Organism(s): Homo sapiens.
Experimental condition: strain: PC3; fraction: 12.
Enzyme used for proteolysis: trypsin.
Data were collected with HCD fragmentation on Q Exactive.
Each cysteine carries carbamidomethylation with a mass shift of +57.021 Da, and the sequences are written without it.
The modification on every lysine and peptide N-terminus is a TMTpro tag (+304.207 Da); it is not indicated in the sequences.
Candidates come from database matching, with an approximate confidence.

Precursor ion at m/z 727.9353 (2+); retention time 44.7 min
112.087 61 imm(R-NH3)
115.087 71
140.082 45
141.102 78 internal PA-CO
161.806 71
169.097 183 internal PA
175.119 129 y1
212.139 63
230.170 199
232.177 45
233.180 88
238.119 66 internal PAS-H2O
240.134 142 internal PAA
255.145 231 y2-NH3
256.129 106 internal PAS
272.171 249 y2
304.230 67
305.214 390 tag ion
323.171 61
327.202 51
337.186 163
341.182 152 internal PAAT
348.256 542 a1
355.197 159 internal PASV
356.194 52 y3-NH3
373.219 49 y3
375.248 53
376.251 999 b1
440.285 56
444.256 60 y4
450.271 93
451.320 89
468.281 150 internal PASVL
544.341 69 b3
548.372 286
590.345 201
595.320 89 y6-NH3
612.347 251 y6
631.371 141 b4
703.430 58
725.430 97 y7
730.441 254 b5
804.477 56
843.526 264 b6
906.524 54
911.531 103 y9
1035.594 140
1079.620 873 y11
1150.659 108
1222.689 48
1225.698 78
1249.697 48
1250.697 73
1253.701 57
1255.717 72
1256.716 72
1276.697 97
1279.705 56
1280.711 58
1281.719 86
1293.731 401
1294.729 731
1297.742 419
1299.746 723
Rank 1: APASVLPAATPR
ID confidence: 99%
Mods: only the fixed ones
Theoretical neutral mass: 1453.8578 Da
Precursor mass error: -1.2 ppm
Backbone bonds with an ion: 9 of 11
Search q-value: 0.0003
Protein match: cAMP-dependent protein kinase type II-alpha regulatory subunit (PRKAR2A, P13861)
Residues whose order the peaks leave open: P2-A3, P7-A8